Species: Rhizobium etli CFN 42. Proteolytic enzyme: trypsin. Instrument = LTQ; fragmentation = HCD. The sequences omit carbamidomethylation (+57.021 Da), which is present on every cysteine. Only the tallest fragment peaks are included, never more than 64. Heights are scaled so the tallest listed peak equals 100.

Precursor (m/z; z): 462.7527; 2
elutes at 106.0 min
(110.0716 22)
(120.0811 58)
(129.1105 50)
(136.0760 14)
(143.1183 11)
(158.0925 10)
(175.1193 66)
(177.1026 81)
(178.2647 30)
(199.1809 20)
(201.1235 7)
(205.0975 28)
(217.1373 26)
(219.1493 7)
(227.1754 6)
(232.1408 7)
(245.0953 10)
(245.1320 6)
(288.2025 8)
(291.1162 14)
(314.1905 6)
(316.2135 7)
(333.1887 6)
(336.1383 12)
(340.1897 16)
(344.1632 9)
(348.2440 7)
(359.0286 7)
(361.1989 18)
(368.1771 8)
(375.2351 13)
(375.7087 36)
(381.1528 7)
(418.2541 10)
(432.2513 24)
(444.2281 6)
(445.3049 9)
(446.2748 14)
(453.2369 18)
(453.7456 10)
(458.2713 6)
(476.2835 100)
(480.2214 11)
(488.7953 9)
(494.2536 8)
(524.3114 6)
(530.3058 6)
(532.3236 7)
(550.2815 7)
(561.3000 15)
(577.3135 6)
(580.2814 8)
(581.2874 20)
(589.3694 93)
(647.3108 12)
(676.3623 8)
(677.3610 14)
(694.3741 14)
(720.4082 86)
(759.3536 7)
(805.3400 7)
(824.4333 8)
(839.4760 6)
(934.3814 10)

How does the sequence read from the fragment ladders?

The precursor's neutral mass is 923.491 Da, given m/z 462.7527 and charge 2+.

y series, read from the C-terminus, starting from water plus a proton (19.018):
y1 175.1193: +156.1015 = R
y2 288.2025: +113.0832 = L/I
y3 375.2351: +87.0326 = S
y4 476.2835: +101.0484 = T
y5 589.3694: +113.0859 = L/I
y6 720.4082: +131.0388 = M
Gap between the last y ion and the whole peptide (MH+): 204.09 = maybe F + G; order not shown

Series: b; read from: N-terminus; start: a proton (1.007):
b2 205.0975: +204.0902 = maybe F + G; order not shown
b3 336.1383: +131.0408 = M

Result: <204.0902>MLTSLR, incomplete where a mass is shown. Read L as L or I.

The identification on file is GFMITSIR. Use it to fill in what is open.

GF accounts for the 204.0902 gap (calc. 204.090).
Peptide mass: 923.490 Da (calculated).

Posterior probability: 0.99
What each peak is:
Imm-F 120.0811
y(1)-NH3+ 158.0925
y(1)+ 175.1193
a(2)+ 177.1026
internal SI 201.1235
b(2)+ 205.0975
internal MI-CO 217.1373
internal MI 245.1320
y(2)+ 288.2025
b(3)+ 336.1383
y(3)+ 375.2351
parent-H2O++ 453.7456
y(4)-H2O+ 458.2713
y(4)+ 476.2835
y(5)+ 589.3694
y(6)+ 720.4082